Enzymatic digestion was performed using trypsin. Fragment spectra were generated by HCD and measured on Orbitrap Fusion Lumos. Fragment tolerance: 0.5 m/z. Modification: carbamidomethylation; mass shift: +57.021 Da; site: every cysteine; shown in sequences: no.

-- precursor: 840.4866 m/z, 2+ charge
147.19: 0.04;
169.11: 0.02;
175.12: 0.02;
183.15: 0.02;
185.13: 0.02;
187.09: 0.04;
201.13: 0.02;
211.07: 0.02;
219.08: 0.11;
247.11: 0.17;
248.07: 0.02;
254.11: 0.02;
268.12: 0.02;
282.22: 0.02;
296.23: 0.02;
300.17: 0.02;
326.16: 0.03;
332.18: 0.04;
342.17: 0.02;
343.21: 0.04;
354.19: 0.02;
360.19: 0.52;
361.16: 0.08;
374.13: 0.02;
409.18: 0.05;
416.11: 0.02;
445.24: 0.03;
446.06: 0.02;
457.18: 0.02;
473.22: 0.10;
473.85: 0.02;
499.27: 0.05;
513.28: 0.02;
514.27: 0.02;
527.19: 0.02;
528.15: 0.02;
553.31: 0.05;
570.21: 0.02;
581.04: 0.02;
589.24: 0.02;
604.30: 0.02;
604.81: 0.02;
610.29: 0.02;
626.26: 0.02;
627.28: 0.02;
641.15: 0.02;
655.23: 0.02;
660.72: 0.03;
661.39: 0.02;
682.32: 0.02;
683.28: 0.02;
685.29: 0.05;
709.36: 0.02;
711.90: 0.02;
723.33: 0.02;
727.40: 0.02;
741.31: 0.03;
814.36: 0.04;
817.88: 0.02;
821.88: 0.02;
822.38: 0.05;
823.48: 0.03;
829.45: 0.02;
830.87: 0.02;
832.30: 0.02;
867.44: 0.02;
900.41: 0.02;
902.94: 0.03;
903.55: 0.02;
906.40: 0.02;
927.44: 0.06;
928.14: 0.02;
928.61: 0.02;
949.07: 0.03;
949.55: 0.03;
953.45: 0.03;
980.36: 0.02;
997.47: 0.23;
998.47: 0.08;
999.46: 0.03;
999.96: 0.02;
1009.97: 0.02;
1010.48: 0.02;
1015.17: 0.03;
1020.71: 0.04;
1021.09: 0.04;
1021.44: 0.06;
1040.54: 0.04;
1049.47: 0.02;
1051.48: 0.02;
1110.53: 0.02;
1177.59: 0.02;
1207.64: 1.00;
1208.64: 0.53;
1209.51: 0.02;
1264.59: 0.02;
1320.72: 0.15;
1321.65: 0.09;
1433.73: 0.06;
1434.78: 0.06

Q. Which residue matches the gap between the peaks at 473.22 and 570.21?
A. The two peaks differ by 96.99; this matches proline (P), residue mass 97.05.

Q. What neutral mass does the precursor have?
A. Neutral mass = 2 × (m/z − 1.00728) = 1678.959 Da.

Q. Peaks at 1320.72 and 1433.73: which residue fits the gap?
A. Gap: 113.01 | Match: leucine or isoleucine (L/I) | Residue mass: 113.08

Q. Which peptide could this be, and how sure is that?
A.
  M(+15.99)VLLPLPAFEPLPAR: 0.90

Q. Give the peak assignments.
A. 175.12 y1, 219.08 a2, 247.11 b2, 326.16 y3-NH3, 332.18 a3, 343.21 y3, 360.19 b3, 361.16 b3 isotope, 445.24 a4, 473.22 b4, 499.27 y9^2, 553.31 y5, 570.21 b5, 604.30 y11^2, 683.28 b6, 997.47 y9, 1207.64 y11, 1208.64 y11 isotope, 1320.72 y12, 1321.65 y12 isotope, 1433.73 y13, 1434.78 b13

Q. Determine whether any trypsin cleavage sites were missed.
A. Zero.

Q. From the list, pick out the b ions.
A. b2, b3, b4, b5, b6 and b13.